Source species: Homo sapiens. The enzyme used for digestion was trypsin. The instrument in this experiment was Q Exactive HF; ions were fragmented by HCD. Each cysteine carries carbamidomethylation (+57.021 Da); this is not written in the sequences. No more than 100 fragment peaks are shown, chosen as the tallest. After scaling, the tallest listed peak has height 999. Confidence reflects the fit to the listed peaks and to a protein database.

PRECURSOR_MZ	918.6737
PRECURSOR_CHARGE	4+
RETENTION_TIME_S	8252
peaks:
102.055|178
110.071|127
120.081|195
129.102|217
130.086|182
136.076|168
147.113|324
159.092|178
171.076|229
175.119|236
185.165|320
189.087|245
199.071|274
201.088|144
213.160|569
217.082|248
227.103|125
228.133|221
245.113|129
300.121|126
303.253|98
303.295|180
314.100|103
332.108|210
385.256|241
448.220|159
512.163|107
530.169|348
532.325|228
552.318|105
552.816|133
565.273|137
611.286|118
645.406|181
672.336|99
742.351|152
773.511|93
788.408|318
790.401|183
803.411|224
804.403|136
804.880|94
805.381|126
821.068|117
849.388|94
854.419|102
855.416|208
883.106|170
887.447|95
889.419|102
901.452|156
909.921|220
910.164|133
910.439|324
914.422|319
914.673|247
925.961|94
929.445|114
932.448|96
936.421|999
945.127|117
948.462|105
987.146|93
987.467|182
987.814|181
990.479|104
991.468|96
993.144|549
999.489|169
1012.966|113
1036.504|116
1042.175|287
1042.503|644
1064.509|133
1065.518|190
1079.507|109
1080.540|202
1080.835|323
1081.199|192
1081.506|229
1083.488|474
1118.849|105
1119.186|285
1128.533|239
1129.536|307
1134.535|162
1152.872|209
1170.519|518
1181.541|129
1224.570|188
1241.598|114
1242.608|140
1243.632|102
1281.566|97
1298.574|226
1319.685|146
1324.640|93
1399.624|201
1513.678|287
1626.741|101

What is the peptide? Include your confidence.
ESTDDFGSWSVHTDKESSEDISETNDKLFPLR (prob. 99%)

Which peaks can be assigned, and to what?
175.119 y1, 385.256 y3, 532.325 y4, 645.406 y5, 773.511 y6, 552.318 y9++, 1319.685 y11, 925.961 y16++, 990.479 y17++, 821.068 y21+++, 883.106 y23+++, 945.127 y24+++, 993.144 y26+++, 1042.175 y27+++, 1118.849 y29+++, 1181.541 y31+++, 217.082 b2, 199.071 b2-H2O, 300.121 b3-H2O, 530.169 b5-H2O, 102.055 a1, 189.087 a2, 914.422 prec-NH3++++, 314.100 int. TDD-H2O, 332.108 int. TDD, 110.071 imm. H, 120.081 imm. F, 159.092 imm. W, 552.816 y9++ iso1, 914.673 prec-NH3++++ iso1, 1042.503 y27+++ iso1, 1119.186 y29+++ iso1

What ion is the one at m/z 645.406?
That peak, m/z 645.406, is y5: the last 5 residues (LFPLR), charge 1+.

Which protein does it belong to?
Reticulon-3 (RTN3, O95197), residues 267 to 298.

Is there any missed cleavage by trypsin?
2 altogether: after K15 and K27.